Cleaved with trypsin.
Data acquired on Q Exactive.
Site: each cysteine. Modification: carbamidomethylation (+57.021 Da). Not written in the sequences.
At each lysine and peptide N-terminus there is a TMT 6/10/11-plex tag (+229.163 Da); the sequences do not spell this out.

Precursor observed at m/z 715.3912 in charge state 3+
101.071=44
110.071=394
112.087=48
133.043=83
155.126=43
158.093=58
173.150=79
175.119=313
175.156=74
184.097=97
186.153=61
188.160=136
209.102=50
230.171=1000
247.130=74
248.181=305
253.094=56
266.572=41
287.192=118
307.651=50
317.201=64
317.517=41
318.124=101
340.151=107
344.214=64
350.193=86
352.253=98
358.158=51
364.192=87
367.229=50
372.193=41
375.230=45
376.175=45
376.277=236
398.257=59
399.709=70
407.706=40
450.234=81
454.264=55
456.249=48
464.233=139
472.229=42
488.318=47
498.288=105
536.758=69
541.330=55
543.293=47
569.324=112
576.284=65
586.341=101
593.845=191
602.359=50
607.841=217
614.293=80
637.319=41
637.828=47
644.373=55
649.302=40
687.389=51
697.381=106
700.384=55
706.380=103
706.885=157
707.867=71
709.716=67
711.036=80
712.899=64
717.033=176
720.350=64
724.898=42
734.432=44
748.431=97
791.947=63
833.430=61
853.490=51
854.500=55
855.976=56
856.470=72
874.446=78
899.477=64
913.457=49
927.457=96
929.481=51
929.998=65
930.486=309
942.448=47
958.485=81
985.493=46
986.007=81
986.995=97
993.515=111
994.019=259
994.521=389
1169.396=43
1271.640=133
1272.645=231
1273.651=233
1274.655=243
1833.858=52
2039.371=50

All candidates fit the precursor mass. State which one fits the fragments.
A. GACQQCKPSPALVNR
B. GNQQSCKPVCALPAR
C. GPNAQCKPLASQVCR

C.

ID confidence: probable
Peaks accounted for: y1 at 175.12, y5 at 649.30, y6 at 720.35, y7 at 833.43, y8 at 930.49, y9(2+) at 644.37, y14(2+) at 929.48, b1 at 287.19, b3 at 498.29, b4 at 569.32, b5 at 697.38, b7(2+) at 607.84, b9(2+) at 712.90, b10(2+) at 748.43, b11(2+) at 791.95, b12(2+) at 855.98, y1-NH3 at 158.09, y2-NH3 at 318.12, y3-NH3(2+) at 209.10, y8-NH3 at 913.46, a4 at 541.33, precursor-NH3(3+) at 709.72, imm Q at 101.07, imm R-NH3 at 112.09, imm C(cam) at 133.04, whole tag at 230.17, b12(2+) iso1 at 856.47